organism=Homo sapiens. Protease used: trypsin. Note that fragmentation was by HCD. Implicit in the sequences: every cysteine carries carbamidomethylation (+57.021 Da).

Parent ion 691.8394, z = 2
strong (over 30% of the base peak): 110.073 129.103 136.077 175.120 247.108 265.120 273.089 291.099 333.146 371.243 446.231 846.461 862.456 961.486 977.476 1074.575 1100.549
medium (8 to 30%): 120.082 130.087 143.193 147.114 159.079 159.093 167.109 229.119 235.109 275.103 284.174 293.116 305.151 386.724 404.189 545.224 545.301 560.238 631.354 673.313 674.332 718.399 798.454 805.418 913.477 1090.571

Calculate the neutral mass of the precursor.
Subtract 1.00728 from the m/z and multiply the result by 2: 1381.664 Da.

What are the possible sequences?
1. EYLDGSSM[Oxidation]IPVR (confident)

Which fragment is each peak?
136.077: imm. Y, 175.120: y1, 265.120: a2, 275.103: b2-H2O, 293.116: b2, 371.243: y3, 560.238: b5-H2O, 631.354: y5, 718.399: y6, 798.454: y8-CH4SO, 805.418: y7, 862.456: y8, 913.477: y9-CH4SO, 977.476: y9, 1090.571: y10

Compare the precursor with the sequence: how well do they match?
With a calculated m/z of 691.8347, the error comes to +6.9 ppm.

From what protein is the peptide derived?
EP300-interacting inhibitor of differentiation 2B (EID2B, Q96D98), residues 98 to 109.

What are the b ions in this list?
b2.

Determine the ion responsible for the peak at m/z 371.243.
For m/z 371.243, the assignment is y3: the last 3 residues (PVR), charge 1+.